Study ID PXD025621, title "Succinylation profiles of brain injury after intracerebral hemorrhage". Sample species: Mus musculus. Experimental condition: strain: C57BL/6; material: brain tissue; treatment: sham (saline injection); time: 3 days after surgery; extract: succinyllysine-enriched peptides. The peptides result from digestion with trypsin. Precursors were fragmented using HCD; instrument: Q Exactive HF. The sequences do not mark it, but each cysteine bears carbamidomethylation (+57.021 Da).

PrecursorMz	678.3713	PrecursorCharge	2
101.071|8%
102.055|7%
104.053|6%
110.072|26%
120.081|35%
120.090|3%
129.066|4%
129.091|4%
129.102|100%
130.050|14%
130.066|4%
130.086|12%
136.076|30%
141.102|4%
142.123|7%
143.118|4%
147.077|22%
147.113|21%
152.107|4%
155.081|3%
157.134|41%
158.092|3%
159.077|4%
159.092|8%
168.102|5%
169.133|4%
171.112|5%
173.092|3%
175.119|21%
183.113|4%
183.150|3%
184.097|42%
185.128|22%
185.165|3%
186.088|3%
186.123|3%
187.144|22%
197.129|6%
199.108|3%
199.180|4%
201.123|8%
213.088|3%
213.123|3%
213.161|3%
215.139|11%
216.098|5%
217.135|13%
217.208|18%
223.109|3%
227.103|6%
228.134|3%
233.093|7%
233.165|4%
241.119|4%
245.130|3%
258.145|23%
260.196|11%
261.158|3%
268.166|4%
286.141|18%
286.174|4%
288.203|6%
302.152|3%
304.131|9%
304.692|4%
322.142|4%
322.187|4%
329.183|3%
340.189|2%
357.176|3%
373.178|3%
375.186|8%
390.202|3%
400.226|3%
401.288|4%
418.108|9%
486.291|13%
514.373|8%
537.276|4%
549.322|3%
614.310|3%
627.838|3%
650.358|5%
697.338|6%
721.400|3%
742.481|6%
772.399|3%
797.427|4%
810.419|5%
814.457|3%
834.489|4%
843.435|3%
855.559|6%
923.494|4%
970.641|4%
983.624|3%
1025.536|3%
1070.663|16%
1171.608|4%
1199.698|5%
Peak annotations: 101.071 -> imm(Q), 110.072 -> imm(H), 120.081 -> imm(F), 129.066 -> y1-H2O, 130.050 -> y1-NH3, 147.077 -> y1, 157.134 -> a2, 185.128 -> b2, 216.098 -> internal TGG, 228.134 -> internal GGI, 268.166 -> b3-H2O, 286.174 -> b3, 322.187 -> internal IAH, 329.183 -> internal LTGG, 357.176 -> y2-H2O, 375.186 -> y2, 721.400 -> b8, 772.399 -> y5, 834.489 -> b9, 843.435 -> y6, 1171.608 -> y10
Peptide matches:
- ALTGGIAHLFK[Succinyl]Q	75%